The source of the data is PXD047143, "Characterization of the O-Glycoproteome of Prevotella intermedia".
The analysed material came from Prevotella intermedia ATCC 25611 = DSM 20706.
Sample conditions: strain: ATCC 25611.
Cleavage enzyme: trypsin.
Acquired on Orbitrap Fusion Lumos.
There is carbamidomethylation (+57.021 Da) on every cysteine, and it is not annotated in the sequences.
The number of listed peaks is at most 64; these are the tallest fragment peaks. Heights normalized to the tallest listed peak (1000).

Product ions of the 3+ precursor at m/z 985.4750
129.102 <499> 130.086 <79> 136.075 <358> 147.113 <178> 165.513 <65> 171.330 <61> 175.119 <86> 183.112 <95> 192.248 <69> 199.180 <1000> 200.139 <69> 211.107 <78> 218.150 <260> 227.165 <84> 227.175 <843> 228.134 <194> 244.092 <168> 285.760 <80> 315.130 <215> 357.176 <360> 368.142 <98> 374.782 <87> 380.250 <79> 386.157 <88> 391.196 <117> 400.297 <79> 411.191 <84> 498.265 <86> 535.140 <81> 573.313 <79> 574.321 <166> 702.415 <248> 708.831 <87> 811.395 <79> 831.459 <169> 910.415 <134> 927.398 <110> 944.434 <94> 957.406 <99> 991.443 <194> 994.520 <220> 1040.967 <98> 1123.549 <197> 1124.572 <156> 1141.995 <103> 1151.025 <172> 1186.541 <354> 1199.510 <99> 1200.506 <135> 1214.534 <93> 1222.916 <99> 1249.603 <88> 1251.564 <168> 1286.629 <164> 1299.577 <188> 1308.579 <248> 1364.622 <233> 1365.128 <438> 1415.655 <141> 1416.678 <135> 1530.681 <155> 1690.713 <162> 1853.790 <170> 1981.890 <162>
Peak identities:
147.113: y1+ +K
218.150: y2+ +A
574.321: y5+ +NEI
702.415: y6+ +K
831.459: y7+ +E
994.520: y8+ +Y
1123.549: y9+ +E
1286.629: y10+ +Y
1415.655: y11+ +E
1530.681: y12+ +D
1690.713: y13+ +C
1853.790: y14+ +Y
927.398: y14++
1981.890: y15+ +K
991.443: y15++
1040.967: y16++ +V
1151.025: y18++ +GY
1186.541: y19++ +A
1364.622: y22++ +LNE
227.175: b2+ +LL
129.102: y1-H2O+
130.086: y1-NH3+
200.139: y2-H2O+
1299.577: y21-NH3++
199.180: a2+
228.134: internal LN
244.092: internal NE
315.130: internal NEA
357.176: internal LNE
391.196: internal AGYV
136.075: immonium Y
1365.128: y22++ isotope
Candidate: LLLNEAGYVKYCDEYEYEKNEIAK
Estimated probability: 99%
Close rivals: none
Elemental formula: C133H200N30O44S | Monoisotopic mass: 2953.4055 Da | Measured neutral mass: 2953.403 Da | Order not fixed by the main ion series: L3-E5, G7-Y8, N20-I22